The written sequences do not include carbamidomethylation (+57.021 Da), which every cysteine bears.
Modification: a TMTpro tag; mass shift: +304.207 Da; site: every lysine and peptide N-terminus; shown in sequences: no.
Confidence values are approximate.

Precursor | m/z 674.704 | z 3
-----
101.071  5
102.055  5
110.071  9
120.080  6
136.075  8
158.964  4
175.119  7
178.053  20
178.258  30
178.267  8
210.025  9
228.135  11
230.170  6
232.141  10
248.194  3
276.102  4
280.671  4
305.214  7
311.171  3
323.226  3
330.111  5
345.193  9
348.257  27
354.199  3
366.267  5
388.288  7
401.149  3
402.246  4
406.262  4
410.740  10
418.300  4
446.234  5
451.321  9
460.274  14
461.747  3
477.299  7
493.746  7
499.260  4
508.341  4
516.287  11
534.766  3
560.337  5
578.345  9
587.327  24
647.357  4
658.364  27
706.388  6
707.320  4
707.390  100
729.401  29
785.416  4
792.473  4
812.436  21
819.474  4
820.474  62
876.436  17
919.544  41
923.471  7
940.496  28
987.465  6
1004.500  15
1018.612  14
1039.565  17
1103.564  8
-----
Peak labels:
175.119 → y1 +R
232.141 → y2 +G
402.246 → y4 +GI
516.287 → y5 +N
587.327 → y6 +A
658.364 → y7 +A
729.401 → y8 +A
876.436 → y9 +M[+15.9949]
1004.500 → y10 +Q
1103.564 → y11 +V
406.262 → b1 +T
477.299 → b2 +A
578.345 → b3 +T
707.390 → b4 +E
820.474 → b5 +I
919.544 → b6 +V
1018.612 → b7 +V
499.260 → y5-17
812.436 → y9-64
940.496 → y10-64
987.465 → y10-17
1039.565 → y11-64
560.337 → b3-18
228.135 → int(VQ)
276.102 → int(QM[+15.9949])
101.071 → imm(Q)
102.055 → imm(E)
305.214 → intact tag
Proposed peptides:
1. TATEIVVQM[+15.9949]AAANGIGR (99%)
Modifications: oxidation on M9
Chemical formula: C79[13C]7H149N23[15N]2O28S
Calculated monoisotopic mass: 2021.0900 Da
Intensity explained: 66%
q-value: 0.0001
Protein match: Phosphoglucomutase-like protein 5 (Pgm5, Q8BZF8)
Protein positions: 74-90

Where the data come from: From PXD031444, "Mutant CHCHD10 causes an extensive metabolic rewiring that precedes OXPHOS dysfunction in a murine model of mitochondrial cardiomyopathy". Biological source: Mus musculus. Sample details: material: heart. The digestion used trypsin. Instrument used: Orbitrap Fusion Lumos. Fragmentation used: HCD.